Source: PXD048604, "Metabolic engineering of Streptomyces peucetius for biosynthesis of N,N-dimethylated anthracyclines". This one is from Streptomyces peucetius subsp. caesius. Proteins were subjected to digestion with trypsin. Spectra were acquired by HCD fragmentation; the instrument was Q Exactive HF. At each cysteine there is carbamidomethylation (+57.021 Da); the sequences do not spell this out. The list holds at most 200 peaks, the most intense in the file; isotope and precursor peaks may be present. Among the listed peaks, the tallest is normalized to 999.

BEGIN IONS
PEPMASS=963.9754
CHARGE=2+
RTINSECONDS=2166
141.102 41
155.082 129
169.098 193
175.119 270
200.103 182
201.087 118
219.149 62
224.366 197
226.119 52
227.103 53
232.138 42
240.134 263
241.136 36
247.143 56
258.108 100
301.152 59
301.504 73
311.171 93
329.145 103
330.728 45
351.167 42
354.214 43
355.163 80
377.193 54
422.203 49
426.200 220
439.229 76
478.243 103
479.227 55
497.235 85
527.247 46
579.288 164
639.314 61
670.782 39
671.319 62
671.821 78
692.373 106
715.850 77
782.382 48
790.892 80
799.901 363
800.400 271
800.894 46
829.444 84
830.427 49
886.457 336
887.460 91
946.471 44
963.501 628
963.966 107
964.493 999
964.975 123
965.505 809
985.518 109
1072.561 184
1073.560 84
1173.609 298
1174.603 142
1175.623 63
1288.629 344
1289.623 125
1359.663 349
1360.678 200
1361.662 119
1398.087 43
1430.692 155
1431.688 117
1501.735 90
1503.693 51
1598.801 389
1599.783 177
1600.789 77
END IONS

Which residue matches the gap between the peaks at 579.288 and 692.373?
The two peaks differ by 113.085; this matches leucine or isoleucine (L/I), residue mass 113.084.

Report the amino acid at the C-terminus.
That is arginine (R).

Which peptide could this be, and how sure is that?
AGAEPAAADTSVGHLTTMAR
Posterior probability: 99%

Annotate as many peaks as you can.
141.10,int. PA-CO
169.10,int. PA
175.12,y1
200.10,b3
201.09,int. AE
227.10,int. EP
240.13,int. PAA
241.14,int. PAA isotope
258.11,int. GAE
301.15,a4
311.17,int. PAAA
329.15,b4
355.16,int. GAEP
377.19,y3
426.20,b5
478.24,y4
479.23,b6-H2O
497.24,b6
527.25,int. PAAADT
579.29,y5
639.31,b8
671.32,y13-H2O 2+
671.82,y13-NH3 2+
692.37,y6
715.85,y14 2+
790.89,y16-H2O 2+
799.90,y16 2+
800.40,y16 2+ isotope
829.44,y7
886.46,y8
887.46,y8 isotope
963.97,p 2+
985.52,y9
1072.56,y10
1073.56,y10 isotope
1173.61,y11
1174.60,y11 isotope
1288.63,y12
1289.62,y12 isotope
1359.66,y13
1360.68,y13 isotope
1430.69,y14
1431.69,y14 isotope
1501.74,y15
1598.80,y16

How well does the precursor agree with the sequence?
Referenced to the computed m/z of 963.9705, the error is +5.0 ppm.

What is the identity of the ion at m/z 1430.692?
m/z 1430.692, ion y14, the last 14 residues (AADTSVGHLTTMAR), charge 1+.

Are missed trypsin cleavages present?
Zero missed sites.

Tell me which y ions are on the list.
y1, y3, y4, y5, y6, y7, y8, y9, y10, y11, y12, y13, y14, y15 and y16.